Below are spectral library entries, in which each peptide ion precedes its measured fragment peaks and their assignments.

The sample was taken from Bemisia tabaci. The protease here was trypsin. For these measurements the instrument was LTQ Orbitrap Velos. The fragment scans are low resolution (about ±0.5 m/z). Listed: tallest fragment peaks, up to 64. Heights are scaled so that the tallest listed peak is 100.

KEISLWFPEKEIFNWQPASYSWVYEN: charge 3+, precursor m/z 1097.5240
1038.7  100 "b16++"
1433.8  54 "b23++"
1434.7  42
1215.4  37 "y10"
1039.5  34
1216.4  29 "y10 isotope"
904.4  18 "b7"
1166.3  17 "b19++"
974.7  17 "b15++"
1515.3  17 "b24++"
1516.2  15
1247.9  13 "b20++"
1292.2  13
1217.4  12
1194.4  11 "y19++"
1579.8  11 "b25++"
1030.6  10
1053.8  10 "b25+++"
1385.1  10
1425.3  10
1291.0  9 "b21++"
757.5  8 "b6"
1384.2  8 "b22++"
1375.7  7
1172.4  7
1267.8  6
1122.8  6
1048.5  6
824.5  6 "b13++"
905.4  6 "b7 isotope"
1344.5  6 "y11 isotope"
1343.4  6 "y11"
1010.1  6
1312.8  6
881.3  5
1079.8  5
1185.2  5
1248.5  5
1083.5  5
1123.5  5
828.2  5
1086.3  4
882.0  4
998.8  4
763.1  4
1167.1  4
975.4  4
694.4  4
751.7  4
1029.8  4
1325.6  4 "y11-H2O"
960.4  4 "y7"
758.4  4 "b6 isotope"
956.3  3
1306.7  3
1524.7  3
1004.9  3
1055.5  3
1523.8  3
1084.4  3
1011.0  3
1044.5  3
1005.7  3
744.4  3
Probability correct: 90%

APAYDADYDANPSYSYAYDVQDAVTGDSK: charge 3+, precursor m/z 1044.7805
1167.3  100 "b11"
1134.3  72 "y11"
983.6  68 "y18++"
1000.3  52 "b18++"
1168.2  44 "b11 isotope"
1313.6  41 "b24++"
792.4  38 "y8"
1297.5  35 "y12"
507.3  34 "y5"
1515.4  33
1314.5  33
1364.5  30 "b25++"
1369.4  30
1135.4  28 "y11 isotope"
1264.1  28
1514.4  27 "b14"
1150.2  26
920.4  25 "y9"
918.6  25 "b17++"
1151.2  24
1298.6  24 "y12 isotope"
1107.0  23 "b20++"
1171.1  22 "b21++"
1053.4  22 "b10"
1383.6  21 "b26-H2O++"
984.4  21
1027.5  19
1368.4  19 "y13"
1019.4  18 "y10"
991.2  17
874.0  17 "b16-H2O++"
921.4  16 "y9 isotope"
1450.9  16
1265.0  15
1837.7  15
1393.1  15
793.3  15 "y8 isotope"
1450.1  15 "b27++"
902.3  14 "y9-H2O"
903.3  14
1229.2  14
1024.4  13
1350.4  13 "y13-H2O"
910.3  13
748.9  13 "b14-H2O++"
1080.5  13
1078.4  12
1174.4  12
1299.6  12
1351.5  12
1347.2  12
1097.4  12
1033.1  12
1032.3  11
667.5  11
1116.4  11 "y11-H2O"
974.2  11
677.2  11 "y7"
1169.3  11
1355.2  11 "b25-H2O++"
1030.4  11
832.3  10
1107.8  10
867.3  10 "b8"
Probability correct: 99%